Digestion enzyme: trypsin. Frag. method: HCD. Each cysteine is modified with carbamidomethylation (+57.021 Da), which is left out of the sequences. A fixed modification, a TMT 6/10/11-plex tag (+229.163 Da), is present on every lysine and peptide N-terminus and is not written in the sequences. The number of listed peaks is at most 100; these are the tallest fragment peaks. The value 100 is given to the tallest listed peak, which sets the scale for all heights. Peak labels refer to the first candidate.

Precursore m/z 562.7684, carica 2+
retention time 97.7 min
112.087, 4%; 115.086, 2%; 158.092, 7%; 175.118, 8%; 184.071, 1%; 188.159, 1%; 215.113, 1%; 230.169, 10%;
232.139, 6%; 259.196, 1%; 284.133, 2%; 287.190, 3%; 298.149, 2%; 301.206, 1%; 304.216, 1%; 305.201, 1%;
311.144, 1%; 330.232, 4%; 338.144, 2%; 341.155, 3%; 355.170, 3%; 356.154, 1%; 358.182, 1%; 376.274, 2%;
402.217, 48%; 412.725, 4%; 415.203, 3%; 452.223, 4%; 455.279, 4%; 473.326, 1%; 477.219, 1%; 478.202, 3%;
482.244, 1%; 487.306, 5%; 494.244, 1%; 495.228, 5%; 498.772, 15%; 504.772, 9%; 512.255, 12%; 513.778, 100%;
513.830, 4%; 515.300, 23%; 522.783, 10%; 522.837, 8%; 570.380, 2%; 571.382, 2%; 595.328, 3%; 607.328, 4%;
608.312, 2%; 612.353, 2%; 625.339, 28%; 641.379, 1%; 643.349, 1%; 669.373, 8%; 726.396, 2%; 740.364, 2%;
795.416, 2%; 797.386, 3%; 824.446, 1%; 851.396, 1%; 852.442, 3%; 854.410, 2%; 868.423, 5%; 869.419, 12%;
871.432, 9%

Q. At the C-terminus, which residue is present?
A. Arginine (R).

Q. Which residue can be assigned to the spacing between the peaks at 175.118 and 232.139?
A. Between the peaks lies a gap of 57.021, matching glycine (G), for which the residue mass is 57.021.

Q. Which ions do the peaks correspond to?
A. 112.087 imm R-NH3 | 158.092 y1-NH3 | 175.118 y1 | 215.113 y2-NH3 | 230.169 whole tag | 232.139 y2 | 259.196 a1 | 287.190 b1 | 358.182 y4-H3PO4 | 402.217 b2 | 415.203 y5-H3PO4 | 487.306 a3 | 512.255 y6-H3PO4 | 513.778 p-H3PO4^2 | 515.300 b3 | 612.353 b4 | 625.339 y7-H3PO4 | 641.379 a5 | 669.373 b5 | 726.396 b6 | 740.364 y8-H3PO4 | 795.416 b7-H3PO4 | 852.442 b8-H3PO4

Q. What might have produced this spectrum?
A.
- GDLPGGS(+79.97)GR [99%]

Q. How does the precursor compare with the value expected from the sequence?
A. Against the calculated m/z of 562.7686, the error is -0.3 ppm.